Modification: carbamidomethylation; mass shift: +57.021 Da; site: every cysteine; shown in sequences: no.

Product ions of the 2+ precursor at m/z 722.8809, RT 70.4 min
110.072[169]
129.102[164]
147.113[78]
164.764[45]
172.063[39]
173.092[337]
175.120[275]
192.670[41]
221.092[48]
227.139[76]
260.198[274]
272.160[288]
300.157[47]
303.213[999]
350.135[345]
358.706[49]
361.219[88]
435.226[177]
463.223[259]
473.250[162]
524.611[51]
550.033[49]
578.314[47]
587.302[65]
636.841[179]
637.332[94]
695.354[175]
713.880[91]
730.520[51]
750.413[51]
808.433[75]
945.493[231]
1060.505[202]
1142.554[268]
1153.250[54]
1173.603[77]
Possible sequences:
#1 TAVIDHINYDKR, 0.99
Monoisotopic mass: 1443.7470 Da
Explained intensity: 65%
Protein: Dolichyl-diphosphooligosaccharide--protein glycosyltransferase 48 kDa subunit (TRIADDRAFT_37905, B3S0A3)
Location: 138-149
Residues whose order the peaks leave open: T1-A2, N8-D10
Assigned peaks:
110.072  immonium H
173.092  b2
175.120  y1
272.160  b3
303.213  y2
473.250  y7^2
587.302  y9^2
636.841  y10^2
637.332  b6
695.354  y5
713.880  parent-H2O^2
750.413  b7
808.433  y6
945.493  y7
1060.505  y8
1142.554  b10
1173.603  y9

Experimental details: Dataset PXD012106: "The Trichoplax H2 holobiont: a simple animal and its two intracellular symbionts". The sample was sourced from Trichoplax sp. H2. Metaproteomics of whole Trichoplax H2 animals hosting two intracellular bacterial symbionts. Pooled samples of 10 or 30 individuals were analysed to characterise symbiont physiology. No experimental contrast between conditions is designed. Sample details: material: whole animals. Proteins were cut into peptides with trypsin. The measurements used Q Exactive as the mass spectrometer and HCD for fragmentation.